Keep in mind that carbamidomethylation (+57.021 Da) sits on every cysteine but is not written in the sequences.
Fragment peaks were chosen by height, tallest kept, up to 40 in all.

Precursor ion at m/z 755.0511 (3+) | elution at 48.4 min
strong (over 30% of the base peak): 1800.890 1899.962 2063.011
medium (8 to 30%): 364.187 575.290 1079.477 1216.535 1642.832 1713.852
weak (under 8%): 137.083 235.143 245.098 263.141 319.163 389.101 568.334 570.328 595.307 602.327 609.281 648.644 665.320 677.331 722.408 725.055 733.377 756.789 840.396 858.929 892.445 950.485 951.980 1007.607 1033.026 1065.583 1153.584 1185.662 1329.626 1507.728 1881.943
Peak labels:
602.327	y(5)
733.377	y(6)
1079.477	y(10)
1216.535	y(11)
1329.626	y(12)
665.320	y(12)^2+
1642.832	y(15)
1713.852	y(16)
1800.890	y(17)
1899.962	y(18)
950.485	y(18)^2+
2063.011	y(19)
364.187	b(3)
892.445	y(17)-NH3^2+
1881.943	y(18)-H2O
235.143	int YV-CO
263.141	int YV
Interpretation: SLYVSATVILHSGSDMVQAER - 99%
PTMs: none
Elemental formula: C97H159N27O33S
Calculated mass: 2262.1314 Da
Share of listed intensity explained: 75%
Bond coverage: 10 of 20
Protein: Complement C3 (C3, P01024)

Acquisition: This sample is of Homo sapiens origin. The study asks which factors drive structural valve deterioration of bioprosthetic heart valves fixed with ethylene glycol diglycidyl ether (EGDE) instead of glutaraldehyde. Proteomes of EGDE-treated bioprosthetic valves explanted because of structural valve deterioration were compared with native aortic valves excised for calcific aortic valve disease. Protease: trypsin. Spectra were acquired on maXis.